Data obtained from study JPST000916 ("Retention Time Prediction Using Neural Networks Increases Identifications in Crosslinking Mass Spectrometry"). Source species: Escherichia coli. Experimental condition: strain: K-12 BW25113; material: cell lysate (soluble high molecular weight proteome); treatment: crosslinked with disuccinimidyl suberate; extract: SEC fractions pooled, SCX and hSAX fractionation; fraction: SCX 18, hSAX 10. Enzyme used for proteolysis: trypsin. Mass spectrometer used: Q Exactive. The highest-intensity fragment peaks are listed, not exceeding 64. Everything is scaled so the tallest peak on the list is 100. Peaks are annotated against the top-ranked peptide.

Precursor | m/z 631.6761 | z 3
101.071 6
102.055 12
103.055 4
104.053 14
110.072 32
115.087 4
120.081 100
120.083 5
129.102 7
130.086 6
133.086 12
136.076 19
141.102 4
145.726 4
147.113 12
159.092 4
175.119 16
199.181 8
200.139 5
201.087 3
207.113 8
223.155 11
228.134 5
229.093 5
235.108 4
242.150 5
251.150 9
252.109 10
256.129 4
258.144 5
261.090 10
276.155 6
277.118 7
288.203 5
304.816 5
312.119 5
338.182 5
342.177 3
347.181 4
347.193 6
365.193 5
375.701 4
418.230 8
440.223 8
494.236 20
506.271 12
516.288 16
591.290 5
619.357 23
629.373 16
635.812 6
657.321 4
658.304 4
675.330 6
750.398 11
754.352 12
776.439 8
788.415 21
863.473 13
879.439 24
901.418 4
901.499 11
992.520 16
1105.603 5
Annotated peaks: 101.071 (Imm-Q) | 102.055 (Imm-E) | 104.053 (Imm-M) | 110.072 (Imm-H) | 129.102 (y1-H2O+) | 130.086 (y1-NH3+) | 147.113 (y1+) | 223.155 (a2+) | 251.150 (b2+) | 256.129 (internal SPA) | 258.144 (y2-H2O+) | 276.155 (y2+) | 338.182 (b3+) | 347.193 (y3+) | 375.701 (b7++) | 418.230 (y4+) | 440.223 (b8++) | 506.271 (b5+) | 619.357 (b6+) | 657.321 (y6-H2O+) | 658.304 (y6-NH3+) | 675.330 (y6+) | 750.398 (b7+) | 788.415 (y7+) | 879.439 (b8+) | 901.499 (y8+) | 992.520 (b9+) | 1105.603 (b10+)
Best hit: HISPALMELLLQEAAEK (99%)
Modified residues: none
Formula: C84H141N21O26S
Calculated monoisotopic mass: 1892.0077 Da
Error: -0.7 ppm
Share of listed intensity explained: 44%
Cleavages seen: 13 of 16
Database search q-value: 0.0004
Protein: Isocitrate dehydrogenase kinase/phosphatase (aceK, Q8X607)
Protein positions: 384-400
Organism: Escherichia coli
Observed mass: 1892.006 Da
Residues whose order the peaks leave open: H1-I2, P4-A5, Q12-E13